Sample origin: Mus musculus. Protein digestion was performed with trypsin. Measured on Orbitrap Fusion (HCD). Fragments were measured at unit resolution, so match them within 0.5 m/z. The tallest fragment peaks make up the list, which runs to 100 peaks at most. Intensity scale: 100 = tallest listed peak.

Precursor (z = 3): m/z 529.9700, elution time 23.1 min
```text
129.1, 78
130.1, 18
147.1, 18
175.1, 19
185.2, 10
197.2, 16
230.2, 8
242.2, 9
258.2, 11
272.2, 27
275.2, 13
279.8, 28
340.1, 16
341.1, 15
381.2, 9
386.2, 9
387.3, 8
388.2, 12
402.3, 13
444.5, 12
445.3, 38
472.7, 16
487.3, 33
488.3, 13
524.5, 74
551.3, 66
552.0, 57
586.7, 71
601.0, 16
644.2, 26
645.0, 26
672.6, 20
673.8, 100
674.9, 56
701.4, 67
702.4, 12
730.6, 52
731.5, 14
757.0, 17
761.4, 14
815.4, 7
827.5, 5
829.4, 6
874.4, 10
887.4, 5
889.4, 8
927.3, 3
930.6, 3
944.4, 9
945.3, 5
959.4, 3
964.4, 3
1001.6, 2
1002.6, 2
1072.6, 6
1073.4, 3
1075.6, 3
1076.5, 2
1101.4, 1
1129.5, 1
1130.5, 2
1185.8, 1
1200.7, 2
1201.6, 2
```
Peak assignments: 147.1 (y1), 275.2 (y2), 388.2 (y3), 487.3 (y4), 761.4 (y6), 381.2 (y6^2+), 874.4 (y7), 1075.6 (y9), 402.3 (y10^3+), 673.8 (y12^2+), 730.6 (y13^2+), 242.2 (b2), 827.5 (b8), 964.4 (b9), 551.3 (b10^2+), 1200.7 (b11), 601.0 (b11^2+), 129.1 (y1-18), 258.2 (y2-17), 488.3 (y4 iso1), 1076.5 (y9 iso1)
Call: KIAAENSLHHVLQK
Assignment confidence: very strong
Modified residues: none; Precursor mass error: -0.7 ppm; Explained intensity: 39%; Cleavages seen: 11 of 13; Protein: Mitochondrial tRNA-specific 2-thiouridylase 1 (Trmu, Q9DAT5); Position in protein: 202-215; Neutral mass: 1586.888 Da